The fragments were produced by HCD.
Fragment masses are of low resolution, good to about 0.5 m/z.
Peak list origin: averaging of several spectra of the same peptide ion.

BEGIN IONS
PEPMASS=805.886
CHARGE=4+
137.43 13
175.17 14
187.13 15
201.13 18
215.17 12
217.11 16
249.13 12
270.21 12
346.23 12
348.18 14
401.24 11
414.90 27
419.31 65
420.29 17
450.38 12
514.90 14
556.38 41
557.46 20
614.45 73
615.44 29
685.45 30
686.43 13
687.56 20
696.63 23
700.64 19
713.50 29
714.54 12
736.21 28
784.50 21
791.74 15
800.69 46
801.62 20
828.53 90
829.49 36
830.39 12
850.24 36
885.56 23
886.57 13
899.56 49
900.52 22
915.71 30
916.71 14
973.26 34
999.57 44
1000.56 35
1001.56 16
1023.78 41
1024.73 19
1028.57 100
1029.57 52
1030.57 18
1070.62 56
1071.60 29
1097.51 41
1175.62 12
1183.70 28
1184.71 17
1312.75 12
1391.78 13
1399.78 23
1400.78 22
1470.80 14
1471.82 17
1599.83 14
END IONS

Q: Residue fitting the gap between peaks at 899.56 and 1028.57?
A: That is a gap of 129.01, so it matches glutamate (E) (residue mass 129.04).

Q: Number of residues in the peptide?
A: 29 residues long.

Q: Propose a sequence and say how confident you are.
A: IRGTADVDAEFTDMVEASELANTVEHPFR
Estimated confidence: 0.99

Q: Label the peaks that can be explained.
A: y1 175.17 | b2 270.21 | y3-H2O 401.24 | b8++ 414.90 | y3 419.31 | y3 iso1 420.29 | b9++ 450.38 | b10++ 514.90 | y4 556.38 | y4 iso1 557.46 | b6 614.45 | b6 iso1 615.44 | y5 685.45 | y5 iso1 686.43 | b13++ 696.63 | y12++ 700.64 | b7 713.50 | b7 iso1 714.54 | y13++ 736.21 | y6 784.50 | y14++ 800.69 | b8 828.53 | b8 iso1 829.49 | y15++ 850.24 | y7 885.56 | y7 iso1 886.57 | b9 899.56 | b9 iso1 900.52 | y16++ 915.71 | y17++ 973.26 | y8 999.57 | y8 iso1 1000.56 | y18++ 1023.78 | b10 1028.57 | b10 iso1 1029.57 | y9 1070.62 | y9 iso1 1071.60 | y19++ 1097.51 | b11 1175.62 | y10 1183.70 | y10 iso1 1184.71 | y11 1312.75 | b13 1391.78 | y12 1399.78 | y12 iso1 1400.78 | y13 1470.80 | y14 1599.83

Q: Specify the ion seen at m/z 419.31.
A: m/z 419.31, ion y3, the last 3 residues (PFR), charge 1+.

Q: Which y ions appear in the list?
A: y1, y3, y4, y5, y6, y7, y8, y9, y10, y11, y12, y13, y14, y15, y16, y17, y18 and y19.

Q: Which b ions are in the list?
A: b2, b6, b7, b8, b9, b10, b11 and b13.

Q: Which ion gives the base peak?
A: What appears at m/z 1028.57 is b10, namely the first 10 residues (IRGTADVDAE), charge 1+.